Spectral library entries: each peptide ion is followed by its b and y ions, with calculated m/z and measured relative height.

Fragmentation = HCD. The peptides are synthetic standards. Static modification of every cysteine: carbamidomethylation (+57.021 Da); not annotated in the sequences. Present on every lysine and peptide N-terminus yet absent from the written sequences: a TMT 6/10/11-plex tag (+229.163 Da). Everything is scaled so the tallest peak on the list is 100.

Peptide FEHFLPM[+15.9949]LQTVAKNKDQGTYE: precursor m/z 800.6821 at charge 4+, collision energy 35
643.340 [100.0] (b3)
322.174 [97.0] (b3++)
395.708 [67.0] (b4++)
790.409 [50.0] (b4)
506.281 [46.0] (b2)
903.493 [35.0] (b5)
452.250 [22.0] (b5++)
906.499 [22.0] (y12++)
1027.070 [20.0] (y14++)
970.528 [16.0] (y13++)
806.441 [14.0] (y10++)
574.294 [13.0] (b7++)
766.412 [10.0] (y16+++)
855.975 [10.0] (y11++)
377.239 [7.0] (b1)
770.922 [6.0] (y9++)
311.124 [5.0] (y2)
500.776 [5.0] (b6++)
1149.114 [5.0] (y16++)
1183.579 [3.0] (y8)
148.060 [2.0] (y1)
597.251 [2.0] (y5)
630.836 [2.0] (b8++)
1100.588 [2.0] (y15++)

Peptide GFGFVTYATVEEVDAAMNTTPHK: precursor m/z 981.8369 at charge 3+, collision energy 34
610.387 [100.0] (y3)
838.466 [32.0] (b6)
737.418 [26.0] (b5)
1057.566 [26.0] (y7)
1072.567 [26.0] (b8)
376.276 [22.0] (y1)
513.335 [22.0] (y2)
1173.614 [22.0] (b9)
1001.529 [21.0] (b7)
711.435 [20.0] (y4)
305.697 [18.0] (y3++)
1272.683 [17.0] (b10)
926.526 [16.0] (y6)
812.483 [15.0] (y5)
1128.603 [14.0] (y8)
1314.667 [8.0] (y10)
529.287 [7.0] (y7++)

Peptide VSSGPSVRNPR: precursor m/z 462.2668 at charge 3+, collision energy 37
560.324 [100.0] (b4)
175.119 [62.0] (y1)
744.409 [42.0] (b6)
528.781 [38.0] (y10++)
503.303 [27.0] (b3)
272.172 [23.0] (y2)
416.271 [23.0] (b2)
500.293 [22.0] (b8++)
329.239 [17.0] (b1)
557.314 [17.0] (b9++)
386.215 [15.0] (y3)
605.841 [15.0] (b10++)
542.316 [10.0] (y4)
1056.554 [8.0] (y10)
321.196 [6.0] (y5++)
441.749 [6.0] (y8++)
271.662 [4.0] (y4++)
413.238 [4.0] (y7++)
825.469 [4.0] (y7)

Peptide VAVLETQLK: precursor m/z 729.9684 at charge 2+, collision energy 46
400.276 [100.0] (b2)
329.239 [72.0] (b1)
499.344 [53.0] (b3)
376.276 [29.0] (y1)
612.428 [19.0] (b4)
741.471 [15.0] (b5)
489.360 [14.0] (y2)
718.466 [7.0] (y4)
617.418 [5.0] (y3)
842.518 [4.0] (b6)
847.509 [3.0] (y5)
960.593 [2.0] (y6)
970.577 [1.0] (b7)
1130.698 [1.0] (y8)

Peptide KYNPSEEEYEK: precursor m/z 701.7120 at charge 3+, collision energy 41
432.771 [100.0] (b3++)
376.276 [58.0] (y1)
668.382 [48.0] (y3)
505.318 [45.0] (y2)
864.534 [39.0] (b3)
589.335 [38.0] (b6++)
653.856 [36.0] (b7++)
524.813 [34.0] (b5++)
797.424 [28.0] (y4)
587.428 [27.0] (b1)
718.377 [26.0] (b8++)
294.218 [22.0] (b1++)
375.749 [22.0] (b2++)
926.467 [22.0] (y5)
1239.594 [22.0] (y8)
1055.509 [17.0] (y6)
481.297 [13.0] (b4++)
1142.542 [13.0] (y7)
750.491 [10.0] (b2)
1177.662 [5.0] (b6)
799.909 [4.0] (b9++)
1435.747 [4.0] (b8)
961.587 [3.0] (b4)
1048.619 [3.0] (b5)
1306.704 [3.0] (b7)
1353.637 [3.0] (y9)
1516.700 [3.0] (y10)

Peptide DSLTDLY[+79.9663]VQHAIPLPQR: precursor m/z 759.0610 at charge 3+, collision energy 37
610.367 [100.0] (y5)
761.388 [50.0] (b5)
794.488 [40.0] (y7)
723.451 [32.0] (y6)
874.472 [30.0] (b6)
931.547 [22.0] (y8)
1117.502 [22.0] (b7)
400.230 [21.0] (y3)
741.347 [21.0] (b10++)
175.119 [18.0] (y1)
776.866 [17.0] (b11++)
1344.629 [12.0] (b9)
545.313 [10.0] (b3)
646.361 [10.0] (b4)
1059.606 [10.0] (y9)
1216.570 [10.0] (b8)
345.197 [9.0] (b1)
466.277 [8.0] (y8++)
833.408 [8.0] (b12++)
432.229 [6.0] (b2)
701.356 [3.0] (y11++)
1158.674 [3.0] (y10)
513.314 [2.0] (y4)
579.841 [2.0] (y10++)
757.898 [1.0] (y12++)
938.476 [1.0] (b14++)

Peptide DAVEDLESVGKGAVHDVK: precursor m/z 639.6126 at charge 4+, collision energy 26
656.026 [100.0] (b15+++)
364.219 [91.0] (y4++)
599.693 [70.0] (y13+++)
590.371 [65.0] (y3)
694.369 [56.0] (b16+++)
759.372 [56.0] (b5)
684.922 [55.0] (y9++)
727.430 [46.0] (y4)
915.006 [42.0] (b14++)
475.344 [37.0] (y2)
777.972 [30.0] (y11++)
376.276 [27.0] (y1)
518.984 [27.0] (y11+++)
801.443 [22.0] (b11++)
865.472 [20.0] (b13++)
413.753 [18.0] (y5++)
842.493 [16.0] (y12++)
638.035 [14.0] (y14+++)
872.456 [14.0] (b6)
1001.499 [13.0] (b7)
734.456 [11.0] (y10++)
456.950 [10.0] (y9+++)
561.998 [10.0] (y12+++)
826.498 [9.0] (y5)
477.782 [7.0] (y7++)
489.973 [7.0] (y10+++)
515.303 [6.0] (b3)
644.345 [6.0] (b4)
449.271 [5.0] (y6++)